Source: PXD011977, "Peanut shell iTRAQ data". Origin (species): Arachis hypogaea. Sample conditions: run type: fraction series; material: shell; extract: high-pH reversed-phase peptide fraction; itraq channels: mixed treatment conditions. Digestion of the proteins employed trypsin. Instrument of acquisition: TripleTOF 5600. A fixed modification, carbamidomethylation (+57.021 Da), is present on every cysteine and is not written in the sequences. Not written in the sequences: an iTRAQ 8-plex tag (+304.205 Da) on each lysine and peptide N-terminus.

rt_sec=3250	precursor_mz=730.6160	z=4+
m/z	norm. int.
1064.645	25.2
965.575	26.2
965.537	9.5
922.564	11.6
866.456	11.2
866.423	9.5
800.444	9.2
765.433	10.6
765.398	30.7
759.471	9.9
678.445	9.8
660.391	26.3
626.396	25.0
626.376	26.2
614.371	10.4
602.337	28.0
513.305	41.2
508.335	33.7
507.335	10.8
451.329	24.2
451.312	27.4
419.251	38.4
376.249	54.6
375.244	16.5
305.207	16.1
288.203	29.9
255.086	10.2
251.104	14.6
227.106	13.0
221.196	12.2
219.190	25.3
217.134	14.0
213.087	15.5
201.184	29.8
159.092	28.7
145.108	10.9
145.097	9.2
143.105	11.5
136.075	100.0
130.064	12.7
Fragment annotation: 136.075 = immonium Y | 159.092 = immonium W | 376.249 = b1 | 451.312 = y1 | 513.305 = b2 | 614.371 = y2 | 626.396 = b3 | 800.444 = y4 | 965.575 = b6 | 1064.645 = b7
Potential peptides:
  AHIPLEVMWTDIDYMDAYK - highly likely
PTMs: only the fixed ones; Elemental formula: C120[13C]14H203N29[15N]2O37S2; Monoisotopic mass: 2918.4808 Da; Matched intensity: 40%; Bond coverage: 8 of 18; Observed mass: 2918.435 Da